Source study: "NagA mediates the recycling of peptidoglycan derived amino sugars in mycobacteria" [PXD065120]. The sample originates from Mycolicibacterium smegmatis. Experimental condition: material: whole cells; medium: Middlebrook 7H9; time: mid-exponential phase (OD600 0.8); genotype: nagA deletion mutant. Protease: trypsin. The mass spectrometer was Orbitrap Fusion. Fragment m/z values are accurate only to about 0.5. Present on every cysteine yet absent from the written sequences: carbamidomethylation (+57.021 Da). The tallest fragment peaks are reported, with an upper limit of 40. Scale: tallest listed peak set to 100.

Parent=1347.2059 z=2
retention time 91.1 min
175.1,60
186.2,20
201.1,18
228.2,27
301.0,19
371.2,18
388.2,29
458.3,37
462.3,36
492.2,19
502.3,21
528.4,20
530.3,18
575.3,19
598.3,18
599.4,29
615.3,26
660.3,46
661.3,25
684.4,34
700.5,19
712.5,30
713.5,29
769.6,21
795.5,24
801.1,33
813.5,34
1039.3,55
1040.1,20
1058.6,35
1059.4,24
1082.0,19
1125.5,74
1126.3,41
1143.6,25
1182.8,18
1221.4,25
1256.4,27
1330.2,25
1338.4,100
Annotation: 175.1: y1 | 458.3: y3 | 575.3: b5 | 684.4: a6 | 712.5: b6 | 795.5: b7-H2O | 813.5: b7 | 1143.6: y11 | 1338.4: precursor-H2O^2+
Suggested sequence: IAINYHTPVIILSDGAVANGSEPWR [probable, 90%]
Modified residues: none | Formula: C122H189N33O36 | Calculated monoisotopic mass: 2692.3973 Da | Explained intensity: 30% | Backbone bonds with an ion: 6 of 24 | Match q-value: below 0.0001 | Protein: Pyruvate synthase (MSMEG_4646, A0R171) | Residues: 398-422 | Organism: Mycolicibacterium smegmatis | Order not shown by the fragments: I1-Y5, P8-D14, G15-E22, P23-W24